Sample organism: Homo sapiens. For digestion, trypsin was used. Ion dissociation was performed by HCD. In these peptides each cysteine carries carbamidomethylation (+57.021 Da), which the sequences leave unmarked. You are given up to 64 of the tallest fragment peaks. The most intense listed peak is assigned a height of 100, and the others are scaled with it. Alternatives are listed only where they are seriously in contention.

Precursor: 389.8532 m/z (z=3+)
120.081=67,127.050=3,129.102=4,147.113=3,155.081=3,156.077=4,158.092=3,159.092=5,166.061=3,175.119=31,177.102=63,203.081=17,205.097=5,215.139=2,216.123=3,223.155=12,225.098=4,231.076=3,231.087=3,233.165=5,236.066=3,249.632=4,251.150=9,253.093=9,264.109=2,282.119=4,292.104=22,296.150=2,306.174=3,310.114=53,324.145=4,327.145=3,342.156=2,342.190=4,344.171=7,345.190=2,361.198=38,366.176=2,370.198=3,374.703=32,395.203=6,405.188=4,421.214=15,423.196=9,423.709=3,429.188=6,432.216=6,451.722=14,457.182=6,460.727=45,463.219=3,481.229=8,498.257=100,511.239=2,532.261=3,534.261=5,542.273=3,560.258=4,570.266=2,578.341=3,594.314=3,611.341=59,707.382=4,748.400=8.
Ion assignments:
m/z 120.081: immonium F
m/z 158.092: y(1)-NH3
m/z 159.092: immonium W
m/z 175.119: y(1)
m/z 177.102: FG-CO internal
m/z 205.097: FG internal
m/z 223.155: HI-CO internal
m/z 225.098: DH-CO internal
m/z 249.632: y(3)++
m/z 251.150: HI internal
m/z 253.093: DH internal
m/z 296.150: HW-CO internal
m/z 306.174: y(4)++
m/z 310.114: GDH internal
m/z 324.145: HW internal
m/z 344.171: y(2)-NH3
m/z 361.198: y(2)
m/z 366.176: DHI internal
m/z 374.703: y(5)++
m/z 423.196: GDHI internal
m/z 432.216: y(6)++
m/z 451.722: y(7)-H2O++
m/z 457.182: FGDH internal
m/z 460.727: y(7)++
m/z 481.229: y(3)-NH3
m/z 498.257: y(3)
m/z 534.261: y(8)++
m/z 594.314: y(4)-NH3
m/z 611.341: y(4)
m/z 748.400: y(5)
Candidates:
* (carb)-GFGDHIHWR | very strong, 99%
Monoisotopic mass: 1166.5370 Da
Error: +0.7 ppm
Cleavages seen: 8 of 8
Protein: Thioredoxin domain-containing protein 12 (TXNDC12, O95881)
Taxon: Homo sapiens
Observed mass: 1166.538 Da